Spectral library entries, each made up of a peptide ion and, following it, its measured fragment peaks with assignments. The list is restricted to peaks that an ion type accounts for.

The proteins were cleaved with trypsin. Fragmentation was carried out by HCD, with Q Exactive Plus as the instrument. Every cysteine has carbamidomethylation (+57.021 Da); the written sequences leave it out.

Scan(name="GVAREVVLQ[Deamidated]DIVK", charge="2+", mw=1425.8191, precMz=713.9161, moz=np.array([102.0548,129.1017,130.0857,143.1174,147.1121,157.0966,171.1119,185.1638,201.1222,213.1583,215.1378,228.1694,229.1165,243.1311,245.0751,246.1798,358.1594,359.2630,412.7500,457.2239,474.2901,477.2739,534.7845,603.3350,612.3423,711.4112,824.4977,953.5392,1068.5630,1181.6465,1252.7224,1280.7153]), I=np.array([7,43,26,3,50,5,4,4,11,3,4,5,4,3,6,29,11,9,4,3,7,4,10,3,8,23,13,11,100,34,8,16]), ann=["E immonium","a2","y1-NH3","int VA-CO","y1","b2","int VA","int VL-CO","int EV-CO","int VL","int LQ[Deamidated]-CO","y2-H2O","int EV","int LQ[Deamidated]","int Q[Deamidated]D","y2","int LQ[Deamidated]D","y3","b8(2+)","int VLQ[Deamidated]D","y4","b9(2+)","b10(2+)","y5","b6","b7","b8","b9","b10","b11","y11-H2O","b12"])
Reliability: confident